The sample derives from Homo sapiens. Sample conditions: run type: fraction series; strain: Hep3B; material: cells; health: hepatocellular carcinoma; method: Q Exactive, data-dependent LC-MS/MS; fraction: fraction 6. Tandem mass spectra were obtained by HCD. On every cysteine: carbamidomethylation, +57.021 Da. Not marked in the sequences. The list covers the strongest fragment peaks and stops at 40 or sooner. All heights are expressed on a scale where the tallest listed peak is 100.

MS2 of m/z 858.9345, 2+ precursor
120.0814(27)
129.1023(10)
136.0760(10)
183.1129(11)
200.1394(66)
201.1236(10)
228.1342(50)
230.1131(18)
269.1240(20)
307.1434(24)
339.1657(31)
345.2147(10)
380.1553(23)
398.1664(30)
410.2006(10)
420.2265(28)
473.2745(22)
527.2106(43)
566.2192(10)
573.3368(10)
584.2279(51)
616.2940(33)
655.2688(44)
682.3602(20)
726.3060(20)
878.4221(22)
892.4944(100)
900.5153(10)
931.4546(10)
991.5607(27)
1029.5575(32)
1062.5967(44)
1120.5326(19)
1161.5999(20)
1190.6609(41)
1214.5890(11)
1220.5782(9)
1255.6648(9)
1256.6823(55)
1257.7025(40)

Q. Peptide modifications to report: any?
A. Yes. Mods: cyclisation to pyroglutamate on the N-terminus.

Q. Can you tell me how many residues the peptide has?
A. The peptide is 16 residues long.

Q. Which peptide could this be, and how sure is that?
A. [-17.0265]-QGTQEGAAVPIYVICK, 99%

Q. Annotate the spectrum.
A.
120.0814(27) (n/a)
129.1023(10) (y1-H2O)
136.0760(10) (immonium Y)
183.1129(11) (n/a)
200.1394(66) (n/a)
201.1236(10) (n/a)
228.1342(50) (n/a)
230.1131(18) (internal TQ)
269.1240(20) (n/a)
307.1434(24) (y2)
339.1657(31) (n/a)
345.2147(10) (n/a)
380.1553(23) (b4-H2O)
398.1664(30) (b4)
410.2006(10) (n/a)
420.2265(28) (y3)
473.2745(22) (internal VPIY)
527.2106(43) (b5)
566.2192(10) (b6-H2O)
573.3368(10) (n/a)
584.2279(51) (b6)
616.2940(33) (n/a)
655.2688(44) (b7)
682.3602(20) (y5)
726.3060(20) (b8)
878.4221(22) (n/a)
892.4944(100) (y7)
900.5153(10) (n/a)
931.4546(10) (n/a)
991.5607(27) (y8)
1029.5575(32) (n/a)
1062.5967(44) (y9)
1120.5326(19) (n/a)
1161.5999(20) (n/a)
1190.6609(41) (y11)
1214.5890(11) (n/a)
1220.5782(9) (n/a)
1255.6648(9) (n/a)
1256.6823(55) (n/a)
1257.7025(40) (n/a)

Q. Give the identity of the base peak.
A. m/z 892.4944 is identified as y7, representing the last 7 residues (PIYVICK), charge 1+.

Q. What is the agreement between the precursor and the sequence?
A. The calculated m/z comes out at 858.9349, for an error of -0.5 ppm.

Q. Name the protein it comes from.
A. Adenylyltransferase and sulfurtransferase MOCS3 (MOCS3, O95396), residues 398 to 413.

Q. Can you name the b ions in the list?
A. b4, b5, b6, b7 and b8.